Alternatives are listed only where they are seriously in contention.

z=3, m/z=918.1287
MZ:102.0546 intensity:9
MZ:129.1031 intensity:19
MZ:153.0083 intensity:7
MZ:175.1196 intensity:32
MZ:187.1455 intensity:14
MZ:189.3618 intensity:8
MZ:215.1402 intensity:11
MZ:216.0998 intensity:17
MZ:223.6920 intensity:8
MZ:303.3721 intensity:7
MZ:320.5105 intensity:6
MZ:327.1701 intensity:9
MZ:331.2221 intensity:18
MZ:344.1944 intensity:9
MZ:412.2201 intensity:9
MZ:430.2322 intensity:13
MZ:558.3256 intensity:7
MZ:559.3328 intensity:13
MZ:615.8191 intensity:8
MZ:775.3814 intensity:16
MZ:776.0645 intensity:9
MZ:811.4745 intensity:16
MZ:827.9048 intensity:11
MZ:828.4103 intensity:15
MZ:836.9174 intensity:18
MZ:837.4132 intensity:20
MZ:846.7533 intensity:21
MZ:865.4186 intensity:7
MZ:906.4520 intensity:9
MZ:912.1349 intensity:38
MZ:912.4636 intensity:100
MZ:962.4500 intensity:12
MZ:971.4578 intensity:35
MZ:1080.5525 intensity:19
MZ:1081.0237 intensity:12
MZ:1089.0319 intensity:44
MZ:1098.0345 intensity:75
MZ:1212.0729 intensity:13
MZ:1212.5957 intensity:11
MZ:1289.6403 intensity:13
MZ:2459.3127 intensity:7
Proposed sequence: TLSQKPGVPGDGSSPDSSGRPADLDRR
Est. probability: 90%
Modified residues: none; Precursor mass error: +3.9 ppm; Backbone bonds with an ion: 8 of 26; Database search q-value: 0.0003; Source protein: Tat pathway signal protein (C3Y92_12675, A0A4P6HN31); Residues: 2-28; Measured neutral mass: 2751.364 Da
What each peak is: y1 at 175.1196, a2 at 187.1455, b2 at 215.1402, internal SQ at 216.0998, y2 at 331.2221, internal SQK at 344.1944, b4-H2O at 412.2201, b4 at 430.2322, b5 at 558.3256, y4 at 559.3328, b8 at 811.4745, y16-H2O 2+ at 827.9048, y16-H2O 2+ M+1 at 828.4103, y16 2+ at 836.9174, y16 2+ M+1 at 837.4132, y25 3+ at 846.7533, p-H2O 3+ at 912.1349, p-NH3 3+ at 912.4636, y19-H2O 2+ at 962.4500, y19 2+ at 971.4578, y22-H2O 2+ at 1089.0319, y22 2+ at 1098.0345, y11-NH3 at 1212.5957, b26 2+ at 1289.6403

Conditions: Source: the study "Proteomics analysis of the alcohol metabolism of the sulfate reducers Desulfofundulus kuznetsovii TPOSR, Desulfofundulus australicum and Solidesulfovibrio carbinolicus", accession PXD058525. Conditions of this sample: material: cells; genotype: wild type; treatment: electron donor: methanol; dose: 20 mM; medium: sulfate basal medium with cobalt and vitamin B12; time: mid-exponential phase. Proteins were digested with trypsin. Fragment spectra were generated by HCD and measured on Orbitrap Exploris 480.